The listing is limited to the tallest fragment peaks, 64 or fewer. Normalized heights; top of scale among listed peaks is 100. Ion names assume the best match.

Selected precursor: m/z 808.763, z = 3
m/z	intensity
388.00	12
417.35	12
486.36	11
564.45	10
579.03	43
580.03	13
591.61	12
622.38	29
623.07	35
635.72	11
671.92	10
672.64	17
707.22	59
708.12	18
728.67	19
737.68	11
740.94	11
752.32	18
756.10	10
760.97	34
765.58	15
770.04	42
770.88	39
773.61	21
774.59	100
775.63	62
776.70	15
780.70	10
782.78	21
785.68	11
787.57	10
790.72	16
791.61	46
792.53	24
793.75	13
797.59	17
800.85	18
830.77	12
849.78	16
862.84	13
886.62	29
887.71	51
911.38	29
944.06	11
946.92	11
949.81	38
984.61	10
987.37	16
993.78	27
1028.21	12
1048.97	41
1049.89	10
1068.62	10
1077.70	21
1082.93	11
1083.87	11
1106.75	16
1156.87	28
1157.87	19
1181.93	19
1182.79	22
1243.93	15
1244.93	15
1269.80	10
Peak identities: y7++ at 388.00, y4 at 417.35, b4 at 486.36, y5 at 564.45, y11++ at 579.03, b11++ at 591.61, b6 at 728.67, y7 at 774.59, y7 iso1 at 775.63, b7 at 785.68, b8 at 886.62, y8 at 887.71, y11 at 1156.87, y11 iso1 at 1157.87, b11 at 1181.93, y12 at 1243.93
Proposed peptide: [Carbamidomethyl]-TIVDLEGTPVVSPDGLPLFGQGR [tentative] or TIVD[Carbamidomethyl]LEGTPVVSPDGLPLFGQGR [speculative] or TIVDLE[Carbamidomethyl]GTPVVSPDGLPLFGQGR [speculative]
Neutral mass: 2423.267 Da

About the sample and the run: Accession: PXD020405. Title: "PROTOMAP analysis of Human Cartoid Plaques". This one is from Homo sapiens. Proteins were proteolysed with trypsin. Ions fragmented via CID. MS2 resolution: low (0.5 m/z tolerance).